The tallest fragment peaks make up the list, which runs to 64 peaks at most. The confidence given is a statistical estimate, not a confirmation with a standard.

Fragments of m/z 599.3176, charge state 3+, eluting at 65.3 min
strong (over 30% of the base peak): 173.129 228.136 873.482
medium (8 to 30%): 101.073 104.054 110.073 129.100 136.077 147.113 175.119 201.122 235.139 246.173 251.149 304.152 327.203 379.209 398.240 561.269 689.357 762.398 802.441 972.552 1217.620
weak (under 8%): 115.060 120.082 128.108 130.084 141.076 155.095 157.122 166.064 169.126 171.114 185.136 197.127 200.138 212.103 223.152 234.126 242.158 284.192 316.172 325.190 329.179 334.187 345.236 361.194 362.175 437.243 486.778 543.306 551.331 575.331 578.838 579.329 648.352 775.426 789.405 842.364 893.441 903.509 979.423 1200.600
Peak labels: 147.113 y1 +K, 173.129 y3 2+ +VV, 648.352 y6 +STD, 762.398 y7 +N, 893.441 y8 +M, 1217.620 y11 +PVQ, 201.122 b2 +SL, 329.179 b3 +Q, 579.329 b5 +LH, 903.509 b8 +PVQ, 543.306 y5-H2O, 316.172 y6-NH3 2+, 1200.600 y11-NH3, 789.405 y14-H2O 2+, 551.331 a5, 325.190 internal PVQ, 334.187 internal HPV, 379.209 internal QLH, 104.054 immonium M, 110.073 immonium H
ID: SLQLHPVQMNSTDVVK
Confidence in the match: 0.99
Molecular formula: C77H130N22O25S
Precursor mass error: +0.6 ppm
Intensity explained: 39%
Protein match: Pullulanase (KY290_009072, A0ABQ7WBN9)
Residues: 911-926
Taxon: Solanum tuberosum
Stretches of unproven order: S1-L2, L4-H5, P6-Q8, S11-D13

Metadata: Sample origin: Solanum tuberosum. Sample conditions: material: tuber tissue. Digested with trypsin. Spectrometer: Q Exactive.